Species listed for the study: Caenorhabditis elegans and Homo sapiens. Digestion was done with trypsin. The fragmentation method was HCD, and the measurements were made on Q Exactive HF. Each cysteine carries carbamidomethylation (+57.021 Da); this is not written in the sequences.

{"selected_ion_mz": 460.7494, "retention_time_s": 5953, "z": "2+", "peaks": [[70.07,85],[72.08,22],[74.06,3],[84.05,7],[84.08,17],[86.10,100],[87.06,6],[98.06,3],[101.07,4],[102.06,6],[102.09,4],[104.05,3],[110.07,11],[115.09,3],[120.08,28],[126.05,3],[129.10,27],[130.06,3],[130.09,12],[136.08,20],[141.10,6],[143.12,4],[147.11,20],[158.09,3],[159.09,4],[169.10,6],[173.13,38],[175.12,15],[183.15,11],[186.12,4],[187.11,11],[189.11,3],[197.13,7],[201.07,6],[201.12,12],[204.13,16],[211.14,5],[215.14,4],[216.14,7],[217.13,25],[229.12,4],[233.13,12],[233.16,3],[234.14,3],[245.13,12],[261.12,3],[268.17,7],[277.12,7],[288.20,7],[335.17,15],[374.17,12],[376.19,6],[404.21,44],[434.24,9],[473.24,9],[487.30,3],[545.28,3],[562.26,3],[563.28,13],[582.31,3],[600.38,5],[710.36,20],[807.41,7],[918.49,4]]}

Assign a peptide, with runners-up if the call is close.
{"LPFEVMGK": 0.99}

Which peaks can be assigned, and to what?
Imm-L/I = 86.10, Imm-P = 70.07, y7++ = 404.21, Imm-F = 120.08, y1-H2O = 129.10, internal PF-CO = 217.13, Imm-V = 72.08, y1 = 147.11, y6 = 710.36, Imm-K-NH3 = 84.08, y2 = 204.13, y3 = 335.17, y5 = 563.28, y1-NH3 = 130.09, internal PF = 245.13, internal EV-CO = 201.12, internal PFE = 374.17, a2 = 183.15, y2-NH3 = 187.11, y4 = 434.24, internal PFEV = 473.24, internal FE = 277.12, Imm-E-H2O = 84.05, y7 = 807.41, internal FEV = 376.19, Imm-E = 102.06, b2 = 211.14, internal EV = 229.12, y2-H2O = 186.12, Imm-M = 104.05, y5-H2O = 545.28

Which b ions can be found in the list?
b2.